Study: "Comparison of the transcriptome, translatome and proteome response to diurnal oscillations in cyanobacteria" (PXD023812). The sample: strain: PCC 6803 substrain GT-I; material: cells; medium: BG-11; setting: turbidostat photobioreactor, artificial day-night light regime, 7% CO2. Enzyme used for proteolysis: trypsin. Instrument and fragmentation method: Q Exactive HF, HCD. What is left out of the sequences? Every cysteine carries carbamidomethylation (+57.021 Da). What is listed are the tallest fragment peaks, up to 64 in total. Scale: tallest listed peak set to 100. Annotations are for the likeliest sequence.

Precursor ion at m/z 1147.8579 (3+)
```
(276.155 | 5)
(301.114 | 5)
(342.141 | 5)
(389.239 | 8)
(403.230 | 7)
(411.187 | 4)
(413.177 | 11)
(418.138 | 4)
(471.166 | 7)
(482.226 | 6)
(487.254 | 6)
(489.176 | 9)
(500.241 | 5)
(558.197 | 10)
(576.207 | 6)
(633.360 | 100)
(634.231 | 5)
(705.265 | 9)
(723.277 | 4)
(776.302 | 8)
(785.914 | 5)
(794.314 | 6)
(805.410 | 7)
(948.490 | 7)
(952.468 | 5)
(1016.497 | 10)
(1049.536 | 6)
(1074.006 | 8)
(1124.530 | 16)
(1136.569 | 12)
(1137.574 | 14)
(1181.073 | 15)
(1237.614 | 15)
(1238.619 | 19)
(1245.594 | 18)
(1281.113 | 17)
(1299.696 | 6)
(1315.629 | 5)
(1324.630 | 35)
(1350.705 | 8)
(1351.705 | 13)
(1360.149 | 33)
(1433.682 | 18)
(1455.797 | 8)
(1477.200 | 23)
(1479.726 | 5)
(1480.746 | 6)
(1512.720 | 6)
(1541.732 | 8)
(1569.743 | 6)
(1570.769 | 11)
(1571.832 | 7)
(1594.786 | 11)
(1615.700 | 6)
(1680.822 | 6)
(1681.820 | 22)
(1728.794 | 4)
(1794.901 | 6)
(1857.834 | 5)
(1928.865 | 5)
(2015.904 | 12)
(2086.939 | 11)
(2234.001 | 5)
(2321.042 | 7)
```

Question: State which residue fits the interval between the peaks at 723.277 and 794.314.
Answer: That is a gap of 71.037, so it matches alanine (A) (residue mass 71.037).

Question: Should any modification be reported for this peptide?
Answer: No reportable modification.

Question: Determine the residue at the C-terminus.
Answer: K = lysine.

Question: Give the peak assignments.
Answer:
276.155 y2
389.239 y3
633.360 y5
805.410 y7
1299.696 y12
1455.797 y13
785.914 y14²⁺
952.468 y17²⁺
1016.497 y18²⁺
1074.006 y19²⁺
1124.530 y20²⁺
1181.073 y21²⁺
1245.594 y22²⁺
1281.113 y23²⁺
1324.630 y24²⁺
1360.149 y25²⁺
1433.682 y26²⁺
1477.200 y27²⁺
1512.720 y28²⁺
1569.743 y30²⁺
418.138 b5
489.176 b6
576.207 b7
723.277 b8
794.314 b9
1315.629 y24-H2O²⁺
471.166 b6-H2O
558.197 b7-H2O
705.265 b8-H2O
776.302 b9-H2O
487.254 internal PFLE

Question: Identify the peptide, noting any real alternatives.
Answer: DGMGGASFASAELTDQSMDDRPAVQVGDPFLEK - firm
Likely co-fragmented peptide: ELADALSNELTSTGNFQVVER (2+), giving y3 403.230, y8 948.490, y9 1049.536, y10 1136.569, y11 1237.614, y12 1350.705, y15 1680.822